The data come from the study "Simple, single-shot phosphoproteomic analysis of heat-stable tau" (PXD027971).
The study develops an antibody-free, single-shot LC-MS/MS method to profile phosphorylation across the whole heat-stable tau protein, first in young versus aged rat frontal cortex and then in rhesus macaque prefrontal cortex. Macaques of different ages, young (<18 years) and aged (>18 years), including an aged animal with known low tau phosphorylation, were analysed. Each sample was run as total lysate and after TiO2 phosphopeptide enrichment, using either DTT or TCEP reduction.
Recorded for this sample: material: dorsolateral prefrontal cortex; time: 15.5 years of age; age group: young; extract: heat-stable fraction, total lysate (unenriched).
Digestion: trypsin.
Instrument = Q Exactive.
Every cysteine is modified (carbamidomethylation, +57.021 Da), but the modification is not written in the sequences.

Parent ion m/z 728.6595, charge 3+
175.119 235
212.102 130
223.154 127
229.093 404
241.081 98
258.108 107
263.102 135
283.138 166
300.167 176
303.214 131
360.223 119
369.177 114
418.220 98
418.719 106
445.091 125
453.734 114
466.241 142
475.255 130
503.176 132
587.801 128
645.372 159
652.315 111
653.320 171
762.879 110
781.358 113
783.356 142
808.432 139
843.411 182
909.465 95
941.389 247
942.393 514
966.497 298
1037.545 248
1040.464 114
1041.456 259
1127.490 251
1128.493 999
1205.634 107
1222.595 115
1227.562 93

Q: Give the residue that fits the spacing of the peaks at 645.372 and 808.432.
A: Taking the difference yields 163.060, in agreement with tyrosine (Y), residue mass 163.063.

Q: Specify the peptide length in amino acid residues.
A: Its length is 19 residues.

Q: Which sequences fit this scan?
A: QEFDVM(ox)EDHAGTYGLGDRK (0.99)

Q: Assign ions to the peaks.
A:
241.081: b2-NH3
258.108: b2
303.214: y2
475.255: y4
503.176: b4-NH3
587.801: y11++
645.372: y6
783.356: y14++
808.432: y7
909.465: y8
941.389: b17++
966.497: y9
1037.545: y10

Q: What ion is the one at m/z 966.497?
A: You are looking at y9 at m/z 966.497, which corresponds to the last 9 residues (GTYGLGDRK), charge 1+.

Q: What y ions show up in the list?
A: y2, y4, y6, y7, y8, y9, y10, y11 and y14.